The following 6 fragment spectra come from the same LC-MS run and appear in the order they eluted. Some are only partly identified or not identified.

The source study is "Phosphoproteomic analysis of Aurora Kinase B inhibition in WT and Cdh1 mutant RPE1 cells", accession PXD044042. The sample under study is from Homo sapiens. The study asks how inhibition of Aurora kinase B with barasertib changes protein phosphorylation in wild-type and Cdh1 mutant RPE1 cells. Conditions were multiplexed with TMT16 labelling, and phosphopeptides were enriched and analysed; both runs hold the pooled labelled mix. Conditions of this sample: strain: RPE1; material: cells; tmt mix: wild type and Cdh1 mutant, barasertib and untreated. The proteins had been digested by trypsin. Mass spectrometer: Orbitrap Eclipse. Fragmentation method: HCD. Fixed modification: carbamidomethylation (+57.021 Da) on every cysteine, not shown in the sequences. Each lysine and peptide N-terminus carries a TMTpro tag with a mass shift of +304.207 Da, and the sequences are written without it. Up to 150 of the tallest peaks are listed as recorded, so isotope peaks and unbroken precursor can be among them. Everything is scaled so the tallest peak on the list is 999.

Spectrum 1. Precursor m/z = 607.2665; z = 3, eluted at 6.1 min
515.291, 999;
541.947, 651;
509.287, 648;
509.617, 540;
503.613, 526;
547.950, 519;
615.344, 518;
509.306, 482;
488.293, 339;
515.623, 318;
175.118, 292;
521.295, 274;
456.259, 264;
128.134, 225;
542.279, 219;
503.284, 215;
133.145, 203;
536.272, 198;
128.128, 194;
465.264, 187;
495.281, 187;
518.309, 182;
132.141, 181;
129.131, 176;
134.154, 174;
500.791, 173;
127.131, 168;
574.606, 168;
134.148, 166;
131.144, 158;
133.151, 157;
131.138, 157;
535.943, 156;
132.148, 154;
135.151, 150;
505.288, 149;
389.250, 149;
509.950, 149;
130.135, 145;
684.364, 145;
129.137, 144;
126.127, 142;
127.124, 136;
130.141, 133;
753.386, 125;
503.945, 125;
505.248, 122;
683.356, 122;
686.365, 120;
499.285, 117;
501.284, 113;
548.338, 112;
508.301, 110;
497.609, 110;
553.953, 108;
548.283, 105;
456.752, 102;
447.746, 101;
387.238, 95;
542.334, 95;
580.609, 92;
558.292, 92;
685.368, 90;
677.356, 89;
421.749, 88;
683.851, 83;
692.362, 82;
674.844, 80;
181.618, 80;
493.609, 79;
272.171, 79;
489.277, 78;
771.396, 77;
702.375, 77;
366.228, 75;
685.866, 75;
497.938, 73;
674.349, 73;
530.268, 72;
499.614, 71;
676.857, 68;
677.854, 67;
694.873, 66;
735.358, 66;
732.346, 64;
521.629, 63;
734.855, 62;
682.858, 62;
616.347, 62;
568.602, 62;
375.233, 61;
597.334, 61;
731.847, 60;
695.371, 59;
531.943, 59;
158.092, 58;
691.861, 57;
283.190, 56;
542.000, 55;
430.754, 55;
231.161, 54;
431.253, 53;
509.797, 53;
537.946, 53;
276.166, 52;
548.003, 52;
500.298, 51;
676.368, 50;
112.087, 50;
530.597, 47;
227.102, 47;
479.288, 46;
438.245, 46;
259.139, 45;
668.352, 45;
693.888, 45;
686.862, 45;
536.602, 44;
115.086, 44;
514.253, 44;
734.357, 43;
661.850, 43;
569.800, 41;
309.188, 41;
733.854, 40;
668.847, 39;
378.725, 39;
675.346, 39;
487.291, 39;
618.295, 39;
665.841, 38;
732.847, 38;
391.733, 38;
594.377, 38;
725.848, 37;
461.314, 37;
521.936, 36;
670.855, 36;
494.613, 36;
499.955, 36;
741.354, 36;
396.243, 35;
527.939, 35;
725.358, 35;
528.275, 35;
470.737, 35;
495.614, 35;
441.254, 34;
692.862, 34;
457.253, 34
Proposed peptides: {"RSS[+79.9663]RS[+79.9663]S[+79.9663]PELTR": "40%", "RS[+79.9663]SRS[+79.9663]S[+79.9663]PELTR": "30%", "RS[+79.9663]S[+79.9663]RSS[+79.9663]PELTR": "10%", "RS[+79.9663]S[+79.9663]RS[+79.9663]SPELTR": "10%"}
The site of the modification is ambiguous.
Explained peaks (first sequence): 112.087 = immonium R-NH3; 126.127 = reporter; 127.124 = reporter; 127.131 = reporter; 128.128 = reporter; 128.134 = reporter; 129.131 = reporter; 129.137 = reporter; 130.135 = reporter; 130.141 = reporter; 131.138 = reporter; 131.144 = reporter; 132.141 = reporter; 132.148 = reporter; 133.145 = reporter; 133.151 = reporter; 134.148 = reporter; 134.154 = reporter; 135.151 = reporter; 158.092 = y1-NH3; 175.118 = y1; 231.161 = b1^2; 259.139 = y2-NH3; 276.166 = y2; 309.188 = b3-H3PO4^2; 387.238 = b4-H3PO4^2; 389.250 = y3; 461.314 = b1; 470.737 = b5-H3PO4^2; 574.606 = parent-H3PO4^3; 597.334 = y5-H2O; 615.344 = y5; 616.347 = y5 13C; 684.364 = y6-H3PO4; 685.368 = y6-H3PO4 13C

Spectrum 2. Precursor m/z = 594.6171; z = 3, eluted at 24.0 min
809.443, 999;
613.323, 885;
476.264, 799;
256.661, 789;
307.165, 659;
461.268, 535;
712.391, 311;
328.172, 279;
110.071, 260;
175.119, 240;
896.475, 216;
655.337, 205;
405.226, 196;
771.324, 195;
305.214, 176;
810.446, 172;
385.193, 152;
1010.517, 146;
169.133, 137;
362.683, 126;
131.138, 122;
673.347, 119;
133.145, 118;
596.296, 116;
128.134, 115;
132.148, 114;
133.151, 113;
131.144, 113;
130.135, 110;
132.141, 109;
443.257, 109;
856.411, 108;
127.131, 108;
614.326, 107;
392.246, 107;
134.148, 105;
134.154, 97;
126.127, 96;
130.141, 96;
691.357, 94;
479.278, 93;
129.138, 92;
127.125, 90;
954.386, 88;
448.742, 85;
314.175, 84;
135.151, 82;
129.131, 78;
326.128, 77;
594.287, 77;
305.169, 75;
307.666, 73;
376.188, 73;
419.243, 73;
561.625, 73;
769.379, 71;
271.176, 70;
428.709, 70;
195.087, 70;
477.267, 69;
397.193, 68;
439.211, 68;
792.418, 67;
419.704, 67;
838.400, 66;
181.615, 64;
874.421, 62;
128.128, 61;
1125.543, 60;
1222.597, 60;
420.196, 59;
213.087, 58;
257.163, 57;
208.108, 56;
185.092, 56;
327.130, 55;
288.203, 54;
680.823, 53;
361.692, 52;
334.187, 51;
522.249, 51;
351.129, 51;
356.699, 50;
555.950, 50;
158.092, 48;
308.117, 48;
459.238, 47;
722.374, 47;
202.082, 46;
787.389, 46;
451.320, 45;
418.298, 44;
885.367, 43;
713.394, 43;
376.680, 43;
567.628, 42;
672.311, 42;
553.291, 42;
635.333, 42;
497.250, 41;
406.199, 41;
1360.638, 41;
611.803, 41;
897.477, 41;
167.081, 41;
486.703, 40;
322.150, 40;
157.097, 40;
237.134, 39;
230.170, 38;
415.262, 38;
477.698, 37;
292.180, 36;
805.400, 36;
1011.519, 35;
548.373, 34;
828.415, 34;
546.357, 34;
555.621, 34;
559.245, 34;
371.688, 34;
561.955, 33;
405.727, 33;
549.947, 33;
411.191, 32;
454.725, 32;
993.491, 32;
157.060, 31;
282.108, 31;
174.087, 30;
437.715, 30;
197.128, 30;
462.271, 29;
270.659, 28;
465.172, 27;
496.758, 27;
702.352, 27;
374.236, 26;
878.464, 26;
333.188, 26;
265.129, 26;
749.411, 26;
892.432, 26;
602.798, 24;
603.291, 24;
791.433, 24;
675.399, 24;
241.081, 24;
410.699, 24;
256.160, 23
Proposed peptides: {"SS[+79.9663]PDNSPVHGMLR isolated at M+1": "98%"}
Explained peaks: 110.071 = immonium H; 126.127 = reporter; 127.125 = reporter; 127.131 = reporter; 128.128 = reporter; 128.134 = reporter; 129.131 = reporter; 129.138 = reporter; 130.135 = reporter; 130.141 = reporter; 131.138 = reporter; 131.144 = reporter; 132.141 = reporter; 132.148 = reporter; 133.145 = reporter; 133.151 = reporter; 134.148 = reporter; 134.154 = reporter; 135.151 = reporter; 157.097 = int SP-CO; 158.092 = y1-NH3; 167.081 = int SP-H2O; 169.133 = int PV-CO; 174.087 = int NS-CO; 175.119 = y1; 185.092 = int SP; 195.087 = int HG; 197.128 = int PV; 202.082 = int NS; 213.087 = int PD; 237.134 = int VH; 271.176 = y2-NH3; 288.203 = y2; 305.214 = intact tag; 307.165 = y5^2; 307.666 = y5^2 13C; 326.128 = int HGM; 327.130 = int PDN; 334.187 = int PVH; 356.699 = y6^2; 392.246 = b1; 405.226 = y7^2; 405.727 = y7^2 13C; 419.243 = y3; 439.211 = int HGML; 448.742 = y8^2; 459.238 = y4-NH3; 461.268 = b2-H3PO4; 462.271 = b2-H3PO4 13C; 476.264 = y4; 477.267 = y4 13C; 496.758 = y9-H2O^2; 497.250 = y9-NH3^2; 522.249 = int PVHGM; 559.245 = b2; 561.625 = parent-H3PO4^3; 561.955 = parent-H3PO4^3 13C; 594.287 = parent^3; 596.296 = y5-NH3; 602.798 = y11-H2O^2; 603.291 = y11-NH3^2; 611.803 = y11^2; 613.323 = y5; 614.326 = y5 13C; 635.333 = int PVHGML; 673.347 = b4-H3PO4; 712.391 = y6; 713.394 = y6 13C; 771.324 = b4; 787.389 = b5-H3PO4; 792.418 = y7-NH3; 809.443 = y7; 810.446 = y7 13C; 874.421 = b6-H3PO4; 878.464 = y8-H2O; 885.367 = b5; 896.475 = y8; 897.477 = y8 13C; 954.386 = b6-H2O; 993.491 = y9-NH3; 1010.517 = y9; 1011.519 = y9 13C; 1125.543 = y10; 1222.597 = y11

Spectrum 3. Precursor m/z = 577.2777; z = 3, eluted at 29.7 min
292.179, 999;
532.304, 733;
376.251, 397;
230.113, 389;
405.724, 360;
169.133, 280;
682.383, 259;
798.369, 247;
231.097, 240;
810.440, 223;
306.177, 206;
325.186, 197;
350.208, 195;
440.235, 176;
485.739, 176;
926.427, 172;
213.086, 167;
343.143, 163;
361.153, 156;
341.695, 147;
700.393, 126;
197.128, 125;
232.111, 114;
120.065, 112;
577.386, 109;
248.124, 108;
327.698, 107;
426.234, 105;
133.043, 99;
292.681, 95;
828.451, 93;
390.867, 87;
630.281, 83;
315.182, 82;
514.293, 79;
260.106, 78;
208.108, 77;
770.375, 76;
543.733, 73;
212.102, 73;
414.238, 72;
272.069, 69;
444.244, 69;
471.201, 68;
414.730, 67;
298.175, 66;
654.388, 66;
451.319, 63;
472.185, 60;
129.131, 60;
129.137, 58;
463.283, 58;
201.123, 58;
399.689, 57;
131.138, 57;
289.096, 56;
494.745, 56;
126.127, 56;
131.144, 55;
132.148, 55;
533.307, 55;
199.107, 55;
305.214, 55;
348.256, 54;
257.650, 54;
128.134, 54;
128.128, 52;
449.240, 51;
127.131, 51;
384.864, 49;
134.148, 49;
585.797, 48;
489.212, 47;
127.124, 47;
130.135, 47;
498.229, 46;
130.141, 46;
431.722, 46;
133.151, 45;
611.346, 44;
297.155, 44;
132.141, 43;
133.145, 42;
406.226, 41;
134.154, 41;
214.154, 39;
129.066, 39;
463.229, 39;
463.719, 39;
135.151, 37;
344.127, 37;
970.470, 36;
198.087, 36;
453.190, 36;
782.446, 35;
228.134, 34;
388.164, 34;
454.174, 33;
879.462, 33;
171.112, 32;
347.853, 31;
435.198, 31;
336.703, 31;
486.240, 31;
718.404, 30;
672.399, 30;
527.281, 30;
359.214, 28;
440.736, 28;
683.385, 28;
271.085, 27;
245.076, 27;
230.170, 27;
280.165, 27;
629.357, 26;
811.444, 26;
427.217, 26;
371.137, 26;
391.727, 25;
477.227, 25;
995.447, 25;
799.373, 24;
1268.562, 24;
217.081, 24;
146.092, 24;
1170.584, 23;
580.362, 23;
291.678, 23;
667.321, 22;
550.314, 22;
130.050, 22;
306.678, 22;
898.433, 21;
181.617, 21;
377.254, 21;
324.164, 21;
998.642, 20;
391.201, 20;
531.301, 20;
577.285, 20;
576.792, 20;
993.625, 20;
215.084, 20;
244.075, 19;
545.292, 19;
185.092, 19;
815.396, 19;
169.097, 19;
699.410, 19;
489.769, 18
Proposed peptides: {"ASS[+79.9663]PAQCVTPVQT": "99%"}
Explained peaks: 120.065 = y1; 126.127 = reporter; 127.124 = reporter; 127.131 = reporter; 128.128 = reporter; 128.134 = reporter; 129.131 = reporter; 129.137 = reporter; 130.135 = reporter; 130.141 = reporter; 131.138 = reporter; 131.144 = reporter; 132.141 = reporter; 132.148 = reporter; 133.043 = immonium C(cam); 133.145 = reporter; 133.151 = reporter; 134.148 = reporter; 134.154 = reporter; 135.151 = reporter; 230.113 = y2-H2O; 231.097 = y2-NH3; 248.124 = y2; 280.165 = int VTP-H2O; 297.155 = int PAQ; 298.175 = int VTP; 305.214 = intact tag; 325.186 = int PVQ; 343.143 = int CVT-H2O; 348.256 = a1; 361.153 = int CVT; 376.251 = b1; 377.254 = b1 13C; 388.164 = int QCV; 426.234 = y4-H2O; 427.217 = y4-NH3; 444.244 = y4; 463.283 = b2; 489.212 = int QCVT; 527.281 = y5-H2O; 532.304 = b3-H3PO4; 533.307 = b3-H3PO4 13C; 545.292 = y5; 629.357 = b4-H3PO4; 630.281 = b3; 700.393 = b5-H3PO4; 770.375 = a5; 798.369 = b5; 799.373 = b5 13C; 828.451 = b6-H3PO4; 898.433 = a6; 926.427 = b6; 1268.562 = b9-H2O

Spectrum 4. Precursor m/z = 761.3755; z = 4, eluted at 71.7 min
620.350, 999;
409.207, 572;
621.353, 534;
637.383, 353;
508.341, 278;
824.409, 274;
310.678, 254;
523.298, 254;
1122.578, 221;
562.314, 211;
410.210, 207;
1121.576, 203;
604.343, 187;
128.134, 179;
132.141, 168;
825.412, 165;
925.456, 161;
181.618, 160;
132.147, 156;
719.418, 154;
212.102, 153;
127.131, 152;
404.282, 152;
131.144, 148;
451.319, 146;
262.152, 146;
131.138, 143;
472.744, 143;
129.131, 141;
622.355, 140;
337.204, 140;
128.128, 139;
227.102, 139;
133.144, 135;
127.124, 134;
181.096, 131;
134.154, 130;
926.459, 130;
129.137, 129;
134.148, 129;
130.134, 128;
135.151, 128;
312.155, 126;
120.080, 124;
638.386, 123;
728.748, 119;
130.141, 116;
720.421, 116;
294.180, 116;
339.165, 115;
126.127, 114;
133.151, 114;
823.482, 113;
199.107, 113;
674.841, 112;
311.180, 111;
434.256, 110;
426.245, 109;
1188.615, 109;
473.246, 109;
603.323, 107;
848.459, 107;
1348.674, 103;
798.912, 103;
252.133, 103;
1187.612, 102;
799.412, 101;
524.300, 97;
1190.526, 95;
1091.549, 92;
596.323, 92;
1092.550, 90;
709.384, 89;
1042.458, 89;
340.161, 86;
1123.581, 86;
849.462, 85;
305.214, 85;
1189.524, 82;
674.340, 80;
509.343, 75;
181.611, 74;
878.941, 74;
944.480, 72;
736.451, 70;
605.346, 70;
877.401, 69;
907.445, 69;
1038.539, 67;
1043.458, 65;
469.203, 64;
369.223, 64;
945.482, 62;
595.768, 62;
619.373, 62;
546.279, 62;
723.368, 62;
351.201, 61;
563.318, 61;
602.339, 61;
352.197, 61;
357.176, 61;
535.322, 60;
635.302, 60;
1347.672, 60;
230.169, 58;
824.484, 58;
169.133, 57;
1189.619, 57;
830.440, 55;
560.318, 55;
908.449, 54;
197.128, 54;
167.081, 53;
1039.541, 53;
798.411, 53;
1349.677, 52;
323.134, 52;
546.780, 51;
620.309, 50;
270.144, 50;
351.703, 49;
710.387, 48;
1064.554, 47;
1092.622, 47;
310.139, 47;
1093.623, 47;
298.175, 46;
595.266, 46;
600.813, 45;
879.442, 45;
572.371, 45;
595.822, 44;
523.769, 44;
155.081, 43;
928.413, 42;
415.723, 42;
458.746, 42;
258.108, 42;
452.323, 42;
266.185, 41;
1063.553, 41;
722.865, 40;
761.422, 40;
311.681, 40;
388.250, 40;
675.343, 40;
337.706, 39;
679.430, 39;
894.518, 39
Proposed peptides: {"EQFDTLT[+79.9663]PEPPVDPNQEVPPGPPR isolated at M+2": "98%"}
Explained peaks: 120.080 = immonium F; 126.127 = reporter; 127.124 = reporter; 127.131 = reporter; 128.128 = reporter; 128.134 = reporter; 129.131 = reporter; 129.137 = reporter; 130.134 = reporter; 130.141 = reporter; 131.138 = reporter; 131.144 = reporter; 132.141 = reporter; 132.147 = reporter; 133.144 = reporter; 133.151 = reporter; 134.148 = reporter; 134.154 = reporter; 135.151 = reporter; 252.133 = int PPG; 262.152 = y5^2; 294.180 = int PPV; 305.214 = intact tag; 310.678 = y6^2; 311.180 = y6^2 13C; 311.681 = y6^2 13C2; 312.155 = int PVD; 339.165 = int QEV-H2O; 340.161 = int PNQ; 351.201 = int VPPG; 352.197 = y3-NH3; 357.176 = int QEV; 369.223 = y3; 409.207 = int PPVD; 410.210 = int PPVD 13C; 426.245 = y4; 434.256 = b1; 469.203 = int PNQE; 523.298 = y5; 524.300 = y5 13C; 562.314 = b2; 563.318 = b2 13C; 603.323 = y6-NH3; 620.350 = y6; 621.353 = y6 13C; 622.355 = y6 13C2; 635.302 = int PEPPVD; 709.384 = b3; 710.387 = b3 13C; 719.418 = y7; 720.421 = y7 13C; 798.411 = y15^2; 798.912 = y15^2 13C; 799.412 = y15^2 13C2; 824.409 = b4; 825.412 = b4 13C; 848.459 = y8; 849.462 = y8 13C; 907.445 = b5-H2O; 908.449 = b5-H2O 13C; 925.456 = b5; 926.459 = b5 13C; 1038.539 = b6; 1039.541 = b6 13C; 1121.576 = b7-H3PO4; 1122.578 = b7-H3PO4 13C; 1123.581 = b7-H3PO4 13C2; 1187.612 = y11; 1188.615 = y11 13C; 1189.619 = y11 13C2; 1347.672 = b9-H3PO4; 1348.674 = b9-H3PO4 13C; 1349.677 = b9-H3PO4 13C2

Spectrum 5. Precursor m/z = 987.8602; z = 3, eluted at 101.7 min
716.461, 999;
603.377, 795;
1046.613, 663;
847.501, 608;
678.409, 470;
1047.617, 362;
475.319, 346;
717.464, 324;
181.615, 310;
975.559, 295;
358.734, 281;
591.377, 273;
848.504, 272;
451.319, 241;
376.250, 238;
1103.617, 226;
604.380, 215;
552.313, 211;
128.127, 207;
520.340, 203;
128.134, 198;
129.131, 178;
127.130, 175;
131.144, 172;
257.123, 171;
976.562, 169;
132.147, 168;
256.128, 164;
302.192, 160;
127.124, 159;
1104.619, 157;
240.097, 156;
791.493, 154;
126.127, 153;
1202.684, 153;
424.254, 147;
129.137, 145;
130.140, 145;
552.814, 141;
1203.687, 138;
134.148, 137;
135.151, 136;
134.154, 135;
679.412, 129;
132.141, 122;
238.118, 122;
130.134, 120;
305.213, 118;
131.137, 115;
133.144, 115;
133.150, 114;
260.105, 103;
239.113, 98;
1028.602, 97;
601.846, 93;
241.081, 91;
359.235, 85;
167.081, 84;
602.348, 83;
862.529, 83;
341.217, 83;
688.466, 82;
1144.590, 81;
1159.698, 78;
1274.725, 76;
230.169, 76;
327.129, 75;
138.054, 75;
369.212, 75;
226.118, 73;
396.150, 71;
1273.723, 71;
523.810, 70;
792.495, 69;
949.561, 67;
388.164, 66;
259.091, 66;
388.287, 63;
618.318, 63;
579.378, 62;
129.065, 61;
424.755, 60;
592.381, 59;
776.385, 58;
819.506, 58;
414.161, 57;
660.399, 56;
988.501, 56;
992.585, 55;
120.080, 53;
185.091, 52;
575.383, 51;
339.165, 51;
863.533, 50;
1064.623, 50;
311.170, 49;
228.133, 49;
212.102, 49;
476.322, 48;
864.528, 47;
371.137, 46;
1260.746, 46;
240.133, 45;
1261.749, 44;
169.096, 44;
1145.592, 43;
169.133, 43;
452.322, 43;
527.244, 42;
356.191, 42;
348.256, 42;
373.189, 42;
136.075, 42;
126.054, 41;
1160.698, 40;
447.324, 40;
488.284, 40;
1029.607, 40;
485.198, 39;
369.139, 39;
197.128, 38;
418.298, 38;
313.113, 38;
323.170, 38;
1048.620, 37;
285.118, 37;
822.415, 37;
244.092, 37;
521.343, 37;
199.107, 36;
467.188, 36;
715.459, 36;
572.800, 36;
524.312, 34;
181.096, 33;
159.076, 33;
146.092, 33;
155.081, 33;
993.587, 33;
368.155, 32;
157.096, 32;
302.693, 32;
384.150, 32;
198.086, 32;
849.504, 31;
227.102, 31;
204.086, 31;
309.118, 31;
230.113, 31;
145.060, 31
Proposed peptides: {"AVQLMQQVASN[+0.9840]GATLPSALSAS[+79.9663]K": "90%"}
Explained peaks: 126.127 = reporter; 127.124 = reporter; 127.130 = reporter; 128.127 = reporter; 128.134 = reporter; 129.065 = int GA; 129.131 = reporter; 129.137 = reporter; 130.134 = reporter; 130.140 = reporter; 131.137 = reporter; 131.144 = reporter; 132.141 = reporter; 132.147 = reporter; 133.144 = reporter; 133.150 = reporter; 134.148 = reporter; 134.154 = reporter; 135.151 = reporter; 157.096 = int PS-CO; 159.076 = int AS; 167.081 = int PS-H2O; 185.091 = int PS; 212.102 = int GAT-H2O; 228.133 = int VQ; 230.113 = int GAT; 238.118 = int PSA-H2O; 244.092 = int N[+0.9840]GA; 256.128 = int PSA; 257.123 = int QQ; 260.105 = int MQ; 305.213 = intact tag; 341.217 = int VQL; 348.256 = a1; 356.191 = int QQV; 369.212 = int LPSA; 373.189 = int QLM; 376.250 = b1; 388.164 = int MQQ; 447.324 = a2; 451.319 = y1; 452.322 = y1 13C; 475.319 = b2; 476.322 = b2 13C; 520.340 = y2-H3PO4; 521.343 = y2-H3PO4 13C; 523.810 = y8-H3PO4^2; 524.312 = y8-H3PO4^2 13C; 572.800 = y8^2; 575.383 = a3; 591.377 = y3-H3PO4; 592.381 = y3-H3PO4 13C; 603.377 = b3; 604.380 = b3 13C; 618.318 = y2; 678.409 = y4-H3PO4; 679.412 = y4-H3PO4 13C; 688.466 = a4; 716.461 = b4; 717.464 = b4 13C; 776.385 = y4; 791.493 = y5-H3PO4; 792.495 = y5-H3PO4 13C; 819.506 = a5; 847.501 = b5; 848.504 = b5 13C; 849.504 = b5 13C2; 862.529 = y6-H3PO4; 863.533 = y6-H3PO4 13C; 864.528 = y6-H3PO4 13C2; 949.561 = y7-H3PO4; 975.559 = b6; 976.562 = b6 13C; 1046.613 = y8-H3PO4; 1047.617 = y8-H3PO4 13C; 1048.620 = y8-H3PO4 13C2; 1103.617 = b7; 1104.619 = b7 13C; 1144.590 = y8; 1145.592 = y8 13C; 1159.698 = y9-H3PO4; 1160.698 = y9-H3PO4 13C; 1202.684 = b8; 1203.687 = b8 13C; 1260.746 = y10-H3PO4; 1261.749 = y10-H3PO4 13C; 1273.723 = b9; 1274.725 = b9 13C

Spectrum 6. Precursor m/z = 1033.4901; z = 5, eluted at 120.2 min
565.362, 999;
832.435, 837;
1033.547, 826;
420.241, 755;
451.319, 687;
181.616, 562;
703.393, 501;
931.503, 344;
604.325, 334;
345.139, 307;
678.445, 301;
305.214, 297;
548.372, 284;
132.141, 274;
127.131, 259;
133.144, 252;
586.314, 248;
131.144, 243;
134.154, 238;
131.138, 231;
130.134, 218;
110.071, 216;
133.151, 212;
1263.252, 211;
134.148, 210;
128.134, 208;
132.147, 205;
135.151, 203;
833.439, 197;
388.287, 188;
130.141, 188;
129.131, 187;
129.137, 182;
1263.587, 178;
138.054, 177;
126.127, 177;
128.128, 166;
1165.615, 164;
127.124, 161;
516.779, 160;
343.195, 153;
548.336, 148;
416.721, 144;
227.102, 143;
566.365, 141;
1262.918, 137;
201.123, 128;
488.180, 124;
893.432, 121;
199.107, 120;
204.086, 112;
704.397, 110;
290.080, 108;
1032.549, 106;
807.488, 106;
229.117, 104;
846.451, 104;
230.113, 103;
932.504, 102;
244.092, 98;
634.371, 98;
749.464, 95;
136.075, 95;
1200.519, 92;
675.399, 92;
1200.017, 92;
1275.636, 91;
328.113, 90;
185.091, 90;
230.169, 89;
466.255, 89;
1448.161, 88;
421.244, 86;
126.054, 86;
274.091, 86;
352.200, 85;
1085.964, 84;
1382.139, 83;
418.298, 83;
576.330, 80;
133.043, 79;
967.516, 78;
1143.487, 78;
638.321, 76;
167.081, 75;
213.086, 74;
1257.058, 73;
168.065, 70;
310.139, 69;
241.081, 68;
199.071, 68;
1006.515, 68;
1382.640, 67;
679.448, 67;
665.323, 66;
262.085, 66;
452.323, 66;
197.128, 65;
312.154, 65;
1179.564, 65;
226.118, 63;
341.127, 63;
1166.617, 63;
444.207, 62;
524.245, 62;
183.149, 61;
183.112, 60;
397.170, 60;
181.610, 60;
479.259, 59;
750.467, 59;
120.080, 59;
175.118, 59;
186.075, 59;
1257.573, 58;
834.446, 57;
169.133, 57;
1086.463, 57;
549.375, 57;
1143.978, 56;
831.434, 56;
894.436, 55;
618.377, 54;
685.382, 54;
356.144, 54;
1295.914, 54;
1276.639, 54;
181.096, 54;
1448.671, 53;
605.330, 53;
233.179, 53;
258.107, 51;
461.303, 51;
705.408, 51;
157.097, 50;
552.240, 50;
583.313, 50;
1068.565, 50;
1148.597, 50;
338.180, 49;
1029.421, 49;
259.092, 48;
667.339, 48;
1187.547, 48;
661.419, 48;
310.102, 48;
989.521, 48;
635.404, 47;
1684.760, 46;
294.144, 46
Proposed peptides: {"DPSVEVTQDLIDES[+79.9663]EEERFEEMPETSHLIDLPTCELNK isolated at M+1": "80%", "DPSVEVTQDLIDESEEERFEEMPETS[+79.9663]HLIDLPTCELNK isolated at M+1": "5%"}
The site of the modification is ambiguous.
Explained peaks (first sequence): 110.071 = immonium H; 120.080 = immonium F; 126.127 = reporter; 127.124 = reporter; 127.131 = reporter; 128.128 = reporter; 128.134 = reporter; 129.131 = reporter; 129.137 = reporter; 130.134 = reporter; 130.141 = reporter; 131.138 = reporter; 131.144 = reporter; 132.141 = reporter; 132.147 = reporter; 133.043 = immonium C(cam); 133.144 = reporter; 133.151 = reporter; 134.148 = reporter; 134.154 = reporter; 135.151 = reporter; 157.097 = int PS-CO; 167.081 = int PS-H2O; 181.096 = int PT-H2O; 183.112 = int VT-H2O; 185.091 = int PS; 199.107 = int PT; 201.123 = int VT; 227.102 = int PE; 229.117 = int VE; 230.113 = int TQ; 241.081 = int EE-H2O; 244.092 = int QD; 259.092 = int EE; 262.085 = int TC; 290.080 = int CE; 305.214 = intact tag; 338.180 = int SHL; 345.139 = int TQD; 420.241 = b1; 421.244 = b1 13C; 444.207 = int VTQD; 451.319 = y1; 452.323 = y1 13C; 479.259 = int HLID; 488.180 = int PTCE; 548.336 = y2-NH3; 552.240 = int PETSH; 565.362 = y2; 566.365 = y2 13C; 576.330 = a3; 583.313 = y7^2; 604.325 = b3; 605.330 = b3 13C; 661.419 = y3-NH3; 665.323 = int PETSHL; 675.399 = a4; 678.445 = y3; 679.448 = y3 13C; 685.382 = b4-H2O; 703.393 = b4; 704.397 = b4 13C; 807.488 = y4; 832.435 = b5; 833.439 = b5 13C; 834.446 = b5 13C2; 931.503 = b6; 932.504 = b6 13C; 967.516 = y5; 1068.565 = y6; 1148.597 = y7-NH3; 1165.615 = y7; 1166.617 = y7 13C; 1179.564 = b18-H3PO4^2; 1275.636 = b9; 1276.639 = b9 13C; 1382.139 = b21-H3PO4^2; 1382.640 = b21-H3PO4^2 13C